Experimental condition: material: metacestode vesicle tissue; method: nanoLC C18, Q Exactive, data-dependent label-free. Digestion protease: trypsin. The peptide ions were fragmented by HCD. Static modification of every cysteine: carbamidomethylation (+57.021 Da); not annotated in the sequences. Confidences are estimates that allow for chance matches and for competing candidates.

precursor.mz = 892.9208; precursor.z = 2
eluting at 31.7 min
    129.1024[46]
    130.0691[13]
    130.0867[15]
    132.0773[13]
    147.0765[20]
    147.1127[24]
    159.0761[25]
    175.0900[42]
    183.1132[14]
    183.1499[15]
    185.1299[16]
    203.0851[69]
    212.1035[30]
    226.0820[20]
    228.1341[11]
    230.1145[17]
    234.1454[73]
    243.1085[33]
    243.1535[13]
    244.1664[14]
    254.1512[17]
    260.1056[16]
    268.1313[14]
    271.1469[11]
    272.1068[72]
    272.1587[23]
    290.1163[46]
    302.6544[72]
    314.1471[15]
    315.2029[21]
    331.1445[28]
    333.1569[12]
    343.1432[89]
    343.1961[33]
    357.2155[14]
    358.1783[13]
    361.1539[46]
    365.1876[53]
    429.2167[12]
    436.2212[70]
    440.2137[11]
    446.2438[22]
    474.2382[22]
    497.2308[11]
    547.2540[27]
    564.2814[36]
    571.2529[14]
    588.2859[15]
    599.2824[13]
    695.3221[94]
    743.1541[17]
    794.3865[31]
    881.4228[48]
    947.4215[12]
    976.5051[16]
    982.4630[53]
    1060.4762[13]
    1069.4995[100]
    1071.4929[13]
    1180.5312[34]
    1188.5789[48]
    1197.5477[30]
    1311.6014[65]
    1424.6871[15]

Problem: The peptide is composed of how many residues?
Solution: 17 residues.

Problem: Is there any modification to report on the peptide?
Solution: No, nothing to report.

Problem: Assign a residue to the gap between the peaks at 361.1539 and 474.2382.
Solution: The separation is 113.0843, consistent with leucine or isoleucine (L/I) at residue mass 113.0841.

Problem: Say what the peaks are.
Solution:
mz,ion
147.1127,y_1
234.1454,y_2
365.1876,y_3
436.2212,y_4
564.2814,y_5
695.3221,y_6
794.3865,y_7
881.4228,y_8
982.4630,y_9
1069.4995,y_10
1197.5477,y_11
599.2824,y_11^2
1311.6014,y_12
1424.6871,y_13
203.0851,b_2
290.1163,b_3
361.1539,b_4
474.2382,b_5
588.2859,b_6
129.1024,y_1-H2O
130.0867,y_1-NH3
547.2540,y_5-NH3
1180.5312,y_11-NH3
272.1068,b_3-H2O
343.1432,b_4-H2O
571.2529,b_6-NH3
175.0900,a_2
333.1569,a_4
446.2438,a_5
159.0761,internal AS
185.1299,internal AL
212.1035,internal ASA-H2O
228.1341,internal LN
230.1145,internal ASA
243.1085,internal NQ
254.1512,internal SAL-H2O
260.1056,internal MQ
272.1587,internal SAL
331.1445,internal MQA
343.1961,internal ASAL

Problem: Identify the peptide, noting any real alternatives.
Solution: MASALNQSTSVMQAMSK
Estimated confidence: very high, 99%

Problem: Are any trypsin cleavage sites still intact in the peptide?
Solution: It has none.

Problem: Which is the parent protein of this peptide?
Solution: Hypothetical transcript (A0A087W213), residues 98 to 114.